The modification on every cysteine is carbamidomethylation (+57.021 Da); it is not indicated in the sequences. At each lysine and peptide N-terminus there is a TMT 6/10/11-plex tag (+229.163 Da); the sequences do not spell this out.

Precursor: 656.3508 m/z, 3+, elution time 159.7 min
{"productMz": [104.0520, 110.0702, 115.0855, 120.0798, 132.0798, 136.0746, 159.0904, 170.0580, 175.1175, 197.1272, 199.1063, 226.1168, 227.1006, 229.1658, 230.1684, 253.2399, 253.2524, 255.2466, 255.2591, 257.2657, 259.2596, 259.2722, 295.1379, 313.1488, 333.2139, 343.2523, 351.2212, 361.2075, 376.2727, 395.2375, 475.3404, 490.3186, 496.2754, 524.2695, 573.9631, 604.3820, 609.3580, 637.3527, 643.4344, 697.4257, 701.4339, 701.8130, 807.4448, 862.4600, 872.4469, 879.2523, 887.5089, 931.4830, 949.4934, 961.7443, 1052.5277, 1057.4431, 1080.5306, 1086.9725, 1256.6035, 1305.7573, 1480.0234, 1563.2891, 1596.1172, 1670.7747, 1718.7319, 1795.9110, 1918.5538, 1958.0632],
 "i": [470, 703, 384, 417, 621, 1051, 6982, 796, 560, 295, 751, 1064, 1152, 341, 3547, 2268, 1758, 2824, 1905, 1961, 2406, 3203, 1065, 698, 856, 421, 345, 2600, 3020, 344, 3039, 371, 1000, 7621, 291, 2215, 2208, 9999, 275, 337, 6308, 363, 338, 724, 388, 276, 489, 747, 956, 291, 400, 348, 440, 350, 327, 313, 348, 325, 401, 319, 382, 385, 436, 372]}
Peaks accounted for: y1+ +K = 376.2727, y2+ +V = 475.3404, y3+ +E = 604.3820, y4+ +P = 701.4339, y4++ = 351.2212, y5+ +W = 887.5089, b1+ +M = 361.2075, b2+ +Y = 524.2695, b3+ +I = 637.3527, b5+ +PQ = 862.4600, b6+ +S = 949.4934, b7+ +M = 1080.5306, b6-H2O+ = 931.4830, a1+ = 333.2139, a2+ = 496.2754, a3+ = 609.3580, int PE-CO = 199.1063, int PQ = 226.1168, int PE = 227.1006, int PQS-H2O = 295.1379, int PQS = 313.1488, M immonium = 104.0520, Y immonium = 136.0746, W immonium = 159.0904, whole tag = 230.1684
Hits:
- MYIPQSMWPEVK (confident)
Modifications: only the fixed ones; Monoisotopic mass: 1966.0462 Da; Error: -7.9 ppm; Intensity explained: 67%; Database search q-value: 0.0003; Source protein: Multifunctional fusion protein (MGAL_10B087432, A0A8B6HF71); Organism: Mytilus galloprovincialis; Neutral mass: 1966.031 Da; Residues the ladder does not order: P4-Q5

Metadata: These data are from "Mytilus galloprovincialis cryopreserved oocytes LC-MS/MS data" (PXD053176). Source organism: Mytilus galloprovincialis. Recorded for this sample: material: oocytes; multiplexed conditions: seawater control, DMSO 1.5 M, ethylene glycol 1.5 M, each cryoprotectant with flash freezing or monitored slow freezing; fraction: 7. Proteins were subjected to digestion with trypsin. Instrument | LTQ Orbitrap Elite.